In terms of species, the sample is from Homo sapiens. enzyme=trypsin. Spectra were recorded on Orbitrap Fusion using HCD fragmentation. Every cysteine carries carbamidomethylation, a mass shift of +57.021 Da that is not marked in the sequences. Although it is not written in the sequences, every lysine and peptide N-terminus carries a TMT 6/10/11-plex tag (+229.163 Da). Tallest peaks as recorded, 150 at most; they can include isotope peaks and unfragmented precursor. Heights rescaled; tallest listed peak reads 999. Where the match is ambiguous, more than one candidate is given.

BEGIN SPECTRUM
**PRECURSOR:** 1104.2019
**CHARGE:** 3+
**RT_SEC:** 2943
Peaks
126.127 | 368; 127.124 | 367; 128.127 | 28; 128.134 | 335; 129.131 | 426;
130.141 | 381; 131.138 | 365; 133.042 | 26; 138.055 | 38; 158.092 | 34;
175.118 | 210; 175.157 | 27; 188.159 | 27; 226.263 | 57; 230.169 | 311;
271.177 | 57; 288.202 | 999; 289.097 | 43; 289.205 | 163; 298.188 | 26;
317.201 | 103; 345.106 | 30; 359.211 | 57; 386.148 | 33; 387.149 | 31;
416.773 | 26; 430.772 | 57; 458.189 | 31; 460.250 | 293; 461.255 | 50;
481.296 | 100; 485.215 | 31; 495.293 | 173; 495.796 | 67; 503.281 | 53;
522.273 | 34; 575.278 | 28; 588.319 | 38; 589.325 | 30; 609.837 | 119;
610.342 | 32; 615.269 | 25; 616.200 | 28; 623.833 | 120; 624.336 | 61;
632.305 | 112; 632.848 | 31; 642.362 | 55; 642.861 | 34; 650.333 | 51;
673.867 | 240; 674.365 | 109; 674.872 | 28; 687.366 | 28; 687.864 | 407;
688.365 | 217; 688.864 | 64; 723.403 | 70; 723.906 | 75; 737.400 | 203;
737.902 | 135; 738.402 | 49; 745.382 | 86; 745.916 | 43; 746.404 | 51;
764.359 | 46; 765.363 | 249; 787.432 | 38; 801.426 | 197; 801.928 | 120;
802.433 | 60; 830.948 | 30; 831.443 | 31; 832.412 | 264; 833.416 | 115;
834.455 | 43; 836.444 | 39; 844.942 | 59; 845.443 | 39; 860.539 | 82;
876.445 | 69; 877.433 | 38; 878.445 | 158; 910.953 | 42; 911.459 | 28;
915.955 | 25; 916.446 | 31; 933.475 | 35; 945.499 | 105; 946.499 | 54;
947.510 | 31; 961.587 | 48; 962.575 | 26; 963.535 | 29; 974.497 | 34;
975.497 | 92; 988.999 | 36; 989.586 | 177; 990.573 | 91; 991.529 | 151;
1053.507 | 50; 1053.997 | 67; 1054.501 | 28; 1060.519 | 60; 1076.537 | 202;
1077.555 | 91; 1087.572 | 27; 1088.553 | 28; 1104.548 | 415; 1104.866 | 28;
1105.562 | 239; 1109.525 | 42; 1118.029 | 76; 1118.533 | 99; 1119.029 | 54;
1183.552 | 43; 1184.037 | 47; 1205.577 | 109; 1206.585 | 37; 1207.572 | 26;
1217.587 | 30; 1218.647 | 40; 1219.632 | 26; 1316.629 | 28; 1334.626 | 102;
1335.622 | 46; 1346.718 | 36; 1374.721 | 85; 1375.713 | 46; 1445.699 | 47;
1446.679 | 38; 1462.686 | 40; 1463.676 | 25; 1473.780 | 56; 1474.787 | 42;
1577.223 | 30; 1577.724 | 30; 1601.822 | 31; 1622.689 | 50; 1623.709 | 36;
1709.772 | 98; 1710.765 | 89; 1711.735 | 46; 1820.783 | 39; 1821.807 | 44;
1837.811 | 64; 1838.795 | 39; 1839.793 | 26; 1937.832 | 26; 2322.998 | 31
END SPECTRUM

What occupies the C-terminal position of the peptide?
Arginine, written R.

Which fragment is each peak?
126.13: tag reporter
127.12: tag reporter
128.13: tag reporter
128.13: tag reporter
129.13: tag reporter
130.14: tag reporter
131.14: tag reporter
133.04: immonium C(cam)
158.09: y1-NH3
175.12: y1
230.17: tag ion
271.18: y2-NH3
288.20: y2
289.10: int(CQ)
289.21: y2 M+1
317.20: b1
345.11: int(GDGD)
386.15: int(PCQ)
387.15: int(QEE)
430.77: b3++
460.25: y4
461.26: y4 M+1
485.22: int(PCQV)
495.29: b4++
495.80: b4++ M+1
503.28: b2
575.28: y5
615.27: y6-NH3
623.83: b6++
624.34: b6++ M+1
632.31: y6
687.86: b7++
688.37: b7++ M+1
688.86: b7++ M+2
737.40: b8++
737.90: b8++ M+1
738.40: b8++ M+2
745.38: y7
801.43: b9++
801.93: b9++ M+1
802.43: b9++ M+2
832.41: y8
833.42: y8 M+1
844.94: b10++
845.44: b10++ M+1
860.54: b3
915.96: b11-H2O++
916.45: b11-NH3++
945.50: y9
946.50: y9 M+1
947.51: y9 M+2
961.59: a4
989.00: b12++
989.59: b4
1053.51: b13++
1076.54: y10
1109.53: b14-NH3++
1118.03: b14++
1118.53: b14++ M+1
1119.03: b14++ M+2
1183.55: b15++
1205.58: y11
1206.59: y11 M+1
1316.63: y12-H2O
1334.63: y12
1335.62: y12 M+1
1346.72: a7
1374.72: b7
1462.69: y13
1473.78: b8
1474.79: b8 M+1
1622.69: y14
1820.78: y16-NH3
1837.81: y16

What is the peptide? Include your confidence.
SWKEPCQVQSCQEEMISLGDGDIR
Assignment confidence: 99%
Runners-up: none in contention

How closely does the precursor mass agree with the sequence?
By calculation the m/z is 1104.2017, which means an error of +0.1 ppm.

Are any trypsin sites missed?
1 left uncut: after K3.